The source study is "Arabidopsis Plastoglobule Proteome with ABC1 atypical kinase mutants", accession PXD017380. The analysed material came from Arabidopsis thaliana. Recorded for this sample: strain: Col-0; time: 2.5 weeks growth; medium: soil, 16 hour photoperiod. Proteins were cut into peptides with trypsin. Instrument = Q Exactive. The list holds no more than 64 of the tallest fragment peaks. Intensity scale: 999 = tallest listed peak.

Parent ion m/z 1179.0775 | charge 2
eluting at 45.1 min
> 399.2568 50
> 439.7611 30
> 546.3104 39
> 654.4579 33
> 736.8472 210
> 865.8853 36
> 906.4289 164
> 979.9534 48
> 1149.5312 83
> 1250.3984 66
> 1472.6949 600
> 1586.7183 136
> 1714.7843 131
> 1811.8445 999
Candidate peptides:
#1 LVWFPGANPPEWLDGSMIGDR	90%
Modifications: none
Formula: C109H157N27O30S
Theoretical neutral mass: 2356.1310 Da
Precursor error: +4.0 ppm
Backbone bonds with an ion: 6 of 20
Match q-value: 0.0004
Peak identities: 1149.5312 y10; 1472.6949 y13; 736.8472 y13^2; 1586.7183 y14; 1714.7843 y16; 1811.8445 y17; 906.4289 y17^2; 979.9534 y18^2; 546.3104 b4